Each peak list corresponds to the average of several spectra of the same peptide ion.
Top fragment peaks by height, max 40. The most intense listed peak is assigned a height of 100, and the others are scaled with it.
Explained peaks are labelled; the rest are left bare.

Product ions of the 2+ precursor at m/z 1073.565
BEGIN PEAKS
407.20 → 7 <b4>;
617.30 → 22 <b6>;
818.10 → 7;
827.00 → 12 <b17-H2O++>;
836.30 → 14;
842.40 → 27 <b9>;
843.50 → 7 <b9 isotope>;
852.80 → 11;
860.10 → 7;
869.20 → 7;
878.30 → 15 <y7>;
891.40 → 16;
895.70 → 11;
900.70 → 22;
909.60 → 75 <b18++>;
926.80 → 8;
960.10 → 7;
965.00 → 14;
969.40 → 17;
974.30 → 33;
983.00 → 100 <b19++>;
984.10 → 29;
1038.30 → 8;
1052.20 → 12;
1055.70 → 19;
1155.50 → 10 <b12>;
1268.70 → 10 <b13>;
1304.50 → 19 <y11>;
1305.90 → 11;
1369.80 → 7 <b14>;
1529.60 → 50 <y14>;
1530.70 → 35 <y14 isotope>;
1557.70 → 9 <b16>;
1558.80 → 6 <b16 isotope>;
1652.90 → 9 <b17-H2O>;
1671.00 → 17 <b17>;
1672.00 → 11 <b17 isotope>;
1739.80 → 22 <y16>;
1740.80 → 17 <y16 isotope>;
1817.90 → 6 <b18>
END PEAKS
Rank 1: VHGIPLPGAPTDLTTSLFFY (99%)
Explained intensity: 66%
Cleavages seen: 10 of 19
Source protein: Probable mannosyl-oligosaccharide glucosidase (SPAC6G10.09, O14255)
Order not shown by the fragments: V1-I4, P5-L6, P7-A9, P10-D12, T15-S16

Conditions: Organism(s): Schizosaccharomyces pombe. How were the ions fragmented? By CID. Fragment m/z values are accurate only to about 0.5.